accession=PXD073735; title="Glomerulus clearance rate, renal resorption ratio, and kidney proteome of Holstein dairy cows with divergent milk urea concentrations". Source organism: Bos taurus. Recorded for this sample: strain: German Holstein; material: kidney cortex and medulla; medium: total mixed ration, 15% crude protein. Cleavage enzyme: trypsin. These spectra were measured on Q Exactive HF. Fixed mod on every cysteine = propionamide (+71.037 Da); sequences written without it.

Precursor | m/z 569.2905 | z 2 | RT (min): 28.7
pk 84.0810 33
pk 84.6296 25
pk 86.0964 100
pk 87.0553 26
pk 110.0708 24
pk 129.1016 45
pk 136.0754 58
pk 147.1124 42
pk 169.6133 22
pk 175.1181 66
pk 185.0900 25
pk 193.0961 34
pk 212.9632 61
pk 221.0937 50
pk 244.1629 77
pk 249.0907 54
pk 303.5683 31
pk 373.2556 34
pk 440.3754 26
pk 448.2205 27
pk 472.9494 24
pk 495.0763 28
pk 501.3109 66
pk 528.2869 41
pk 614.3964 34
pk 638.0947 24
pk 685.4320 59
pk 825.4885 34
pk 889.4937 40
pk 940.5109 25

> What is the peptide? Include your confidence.
M[+15.9949]TGM[+15.9949]ALQVVR (confidence 99%)

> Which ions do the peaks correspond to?
86.0964: immonium L/I; 175.1181: y1; 185.0900: b2-64; 221.0937: a2; 249.0907: b2; 373.2556: y3; 501.3109: y4; 614.3964: y5; 685.4320: y6; 825.4885: y8-64; 889.4937: y8

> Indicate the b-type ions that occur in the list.
b2.

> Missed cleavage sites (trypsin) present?
Count: 0.

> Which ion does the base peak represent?
m/z 86.0964: immonium L/I, the immonium ion of leucine or isoleucine.

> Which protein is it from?
Mitochondrial dicarboxylate carrier (SLC25A10, A0AAA9TQD3), residues 44 to 53.